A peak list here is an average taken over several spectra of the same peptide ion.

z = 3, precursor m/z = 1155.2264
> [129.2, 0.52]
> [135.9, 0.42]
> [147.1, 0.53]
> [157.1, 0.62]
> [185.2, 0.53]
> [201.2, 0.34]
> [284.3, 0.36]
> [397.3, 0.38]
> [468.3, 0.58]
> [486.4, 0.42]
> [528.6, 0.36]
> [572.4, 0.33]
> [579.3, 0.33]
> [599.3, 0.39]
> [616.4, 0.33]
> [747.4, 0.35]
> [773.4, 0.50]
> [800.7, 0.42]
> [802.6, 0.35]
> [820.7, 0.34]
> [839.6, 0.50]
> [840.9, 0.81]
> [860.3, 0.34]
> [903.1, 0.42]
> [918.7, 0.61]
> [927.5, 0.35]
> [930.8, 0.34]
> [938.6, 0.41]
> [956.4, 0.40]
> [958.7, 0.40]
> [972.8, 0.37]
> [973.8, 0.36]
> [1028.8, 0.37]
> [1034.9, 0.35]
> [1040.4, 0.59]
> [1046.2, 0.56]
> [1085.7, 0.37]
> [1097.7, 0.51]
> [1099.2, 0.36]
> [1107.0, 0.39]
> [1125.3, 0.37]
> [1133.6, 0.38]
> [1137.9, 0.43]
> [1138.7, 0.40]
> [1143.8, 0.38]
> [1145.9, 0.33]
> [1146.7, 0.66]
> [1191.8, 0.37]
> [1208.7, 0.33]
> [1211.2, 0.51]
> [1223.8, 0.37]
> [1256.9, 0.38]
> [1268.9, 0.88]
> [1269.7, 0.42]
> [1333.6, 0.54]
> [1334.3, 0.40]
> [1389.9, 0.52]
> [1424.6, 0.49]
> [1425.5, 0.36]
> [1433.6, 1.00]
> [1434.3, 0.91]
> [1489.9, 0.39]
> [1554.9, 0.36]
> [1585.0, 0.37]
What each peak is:
* 1433.6 = y28++
* 1268.9 = y25++
* 840.9 = y17++
* 157.1 = a2
* 918.7 = y19++
* 1040.4 = y21++
* 468.3 = y4
* 1333.6 = y26++
* 185.2 = b2
* 147.1 = y1
* 129.2 = y1-H2O
* 1389.9 = y27++
* 1097.7 = y22++
* 1211.2 = y24++
* 839.6 = y9
* 135.9 = immonium Y
* 486.4 = b5
* 1489.9 = y29++
* 599.3 = b6
* 397.3 = y3
* 1256.9 = b24++
Best candidate: ALEGDISLEDLNDNEGVRPGQSMALGTAAAASYK
Assignment confidence: 0.90
Calculated monoisotopic mass: 3462.6573 Da
Intensity explained: 40%
Cleavages seen: 16 of 33
Order not shown by the fragments: A1-L2, E3-D5, L11-N12, N14-E15, G16-V17, R18-A24, G26-A30, S32-Y33

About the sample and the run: Sample from Zea mays. These are HCD spectra. Expect fragment mass errors of up to 0.5 m/z.